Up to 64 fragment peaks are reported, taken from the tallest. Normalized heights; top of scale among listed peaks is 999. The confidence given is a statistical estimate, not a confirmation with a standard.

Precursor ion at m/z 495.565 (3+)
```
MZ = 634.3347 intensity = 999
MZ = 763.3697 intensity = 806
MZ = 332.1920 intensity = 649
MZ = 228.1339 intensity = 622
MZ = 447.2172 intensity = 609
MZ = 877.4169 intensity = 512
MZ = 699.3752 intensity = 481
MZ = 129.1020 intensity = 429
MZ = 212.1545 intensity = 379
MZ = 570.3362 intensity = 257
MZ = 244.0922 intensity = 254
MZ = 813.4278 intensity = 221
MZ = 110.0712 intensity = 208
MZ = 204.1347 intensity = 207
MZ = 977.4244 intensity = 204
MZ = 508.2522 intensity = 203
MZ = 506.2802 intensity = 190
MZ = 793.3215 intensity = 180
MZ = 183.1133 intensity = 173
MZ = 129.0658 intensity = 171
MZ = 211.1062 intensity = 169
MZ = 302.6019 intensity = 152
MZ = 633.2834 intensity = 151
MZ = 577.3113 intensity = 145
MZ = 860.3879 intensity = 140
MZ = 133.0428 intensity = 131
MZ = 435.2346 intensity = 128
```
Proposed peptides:
- AGEIHAIC(cam)GEN(deam)GAGK [99%]
Theoretical neutral mass: 1483.6725 Da
Share of listed intensity explained: 39%
Cleavages seen: 7 of 14
Neutral mass: 1483.673 Da
Peak annotations:
y4	332.1920
y5	447.2172
y1-H2O	129.1020
internal N(deam)GA	244.0922
H immonium	110.0712
y2	204.1347
y10	977.4244
b5	508.2522
y8	793.3215
b2	129.0658
y7	633.2834
C(cam) immonium	133.0428

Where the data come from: The sample analysed here came from Microbacterium sp. Recorded for this sample: strain: Viu2A. Proteolysis was carried out with trypsin. Acquisition instrument: Q Exactive HF.